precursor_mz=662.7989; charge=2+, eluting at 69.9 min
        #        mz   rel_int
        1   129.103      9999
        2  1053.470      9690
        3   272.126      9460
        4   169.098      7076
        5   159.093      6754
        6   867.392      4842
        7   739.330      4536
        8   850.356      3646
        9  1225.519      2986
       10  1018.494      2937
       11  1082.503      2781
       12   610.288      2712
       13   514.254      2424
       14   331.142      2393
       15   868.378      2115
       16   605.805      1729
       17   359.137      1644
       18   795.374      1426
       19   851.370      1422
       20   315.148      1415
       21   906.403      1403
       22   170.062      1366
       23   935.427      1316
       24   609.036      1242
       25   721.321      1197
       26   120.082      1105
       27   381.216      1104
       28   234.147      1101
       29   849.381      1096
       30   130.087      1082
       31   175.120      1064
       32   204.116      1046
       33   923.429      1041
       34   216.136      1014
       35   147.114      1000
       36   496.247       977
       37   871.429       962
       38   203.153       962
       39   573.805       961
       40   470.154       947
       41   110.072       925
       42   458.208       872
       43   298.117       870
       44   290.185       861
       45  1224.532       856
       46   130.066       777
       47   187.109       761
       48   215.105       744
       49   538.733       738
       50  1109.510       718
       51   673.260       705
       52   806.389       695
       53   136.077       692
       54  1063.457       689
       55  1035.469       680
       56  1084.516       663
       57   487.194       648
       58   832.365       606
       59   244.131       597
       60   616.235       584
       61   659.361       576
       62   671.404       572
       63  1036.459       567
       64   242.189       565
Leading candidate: VD(cam)WQENDFSK [medium] or (cam)-VDWQENDFSK [very low]
Source protein: Acetyl-CoA carboxylase 1 (ACACA, Q13085)
Precursor neutral mass: 1323.583 Da
Fragment matches (best match): {"129.103": "y1-H2O+", "1053.470": "y8+", "272.126": "b2+", "159.093": "imm W", "867.392": "y7+", "739.330": "y6+", "850.356": "y7-NH3+", "1225.519": "y9+", "610.288": "y5+", "331.142": "internal D(cam)W-CO", "359.137": "internal D(cam)W", "315.148": "internal WQ", "721.321": "y6-H2O+", "120.082": "imm F", "381.216": "y3+", "234.147": "y2+", "849.381": "y7-H2O+", "130.087": "y1-NH3+", "216.136": "y2-H2O+", "147.114": "y1+", "496.247": "y4+", "458.208": "b3+", "1035.469": "y8-H2O+", "487.194": "internal D(cam)WQ", "244.131": "a2+"}

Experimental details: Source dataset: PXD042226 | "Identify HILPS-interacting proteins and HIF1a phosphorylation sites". Organism of origin: Homo sapiens. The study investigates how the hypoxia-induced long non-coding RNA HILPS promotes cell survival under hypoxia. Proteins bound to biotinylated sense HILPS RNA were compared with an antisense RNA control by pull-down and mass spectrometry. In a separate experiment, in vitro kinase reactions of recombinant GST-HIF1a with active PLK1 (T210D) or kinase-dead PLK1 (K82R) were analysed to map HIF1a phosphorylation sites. Experimental condition: material: RNA pull-down eluate; treatment: bait: biotinylated antisense HILPS RNA (control). The enzyme used for digestion was trypsin. Recorded with HCD fragmentation (instrument: Q Exactive).